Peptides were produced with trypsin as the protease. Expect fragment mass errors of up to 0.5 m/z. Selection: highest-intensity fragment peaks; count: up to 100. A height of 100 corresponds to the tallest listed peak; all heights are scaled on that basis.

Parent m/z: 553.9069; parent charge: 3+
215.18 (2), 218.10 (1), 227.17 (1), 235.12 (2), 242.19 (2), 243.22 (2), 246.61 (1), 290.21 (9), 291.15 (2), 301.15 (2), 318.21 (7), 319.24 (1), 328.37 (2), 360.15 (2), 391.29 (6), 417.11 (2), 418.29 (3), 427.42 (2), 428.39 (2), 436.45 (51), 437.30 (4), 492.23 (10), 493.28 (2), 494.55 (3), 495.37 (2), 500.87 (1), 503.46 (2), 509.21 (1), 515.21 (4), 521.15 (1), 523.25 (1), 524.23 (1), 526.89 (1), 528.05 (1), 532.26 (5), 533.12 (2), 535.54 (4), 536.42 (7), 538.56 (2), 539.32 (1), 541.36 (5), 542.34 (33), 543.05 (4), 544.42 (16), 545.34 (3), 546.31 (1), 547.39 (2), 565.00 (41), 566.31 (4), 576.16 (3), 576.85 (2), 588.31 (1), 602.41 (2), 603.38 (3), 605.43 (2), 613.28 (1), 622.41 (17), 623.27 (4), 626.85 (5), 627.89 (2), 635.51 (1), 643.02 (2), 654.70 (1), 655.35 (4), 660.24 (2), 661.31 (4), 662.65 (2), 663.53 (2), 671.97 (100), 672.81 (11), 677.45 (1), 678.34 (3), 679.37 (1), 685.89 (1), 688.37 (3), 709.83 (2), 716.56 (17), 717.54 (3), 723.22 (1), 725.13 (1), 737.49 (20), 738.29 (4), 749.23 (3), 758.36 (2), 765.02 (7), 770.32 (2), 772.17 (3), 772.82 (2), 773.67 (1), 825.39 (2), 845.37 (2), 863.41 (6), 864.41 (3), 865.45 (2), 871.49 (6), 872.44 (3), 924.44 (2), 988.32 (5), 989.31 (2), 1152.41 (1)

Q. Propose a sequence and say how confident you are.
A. WMVDSRDDYTSER
Confidence in the match: firm

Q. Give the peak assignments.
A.
a_2 290.21
b_2 318.21
y_3 391.29
y_4 492.23
y_4 isotope 493.28
b_4 532.26
y_9^2 565.00
y_10^2 622.41
y_5 655.35
y_11^2 671.97
y_12^2 737.49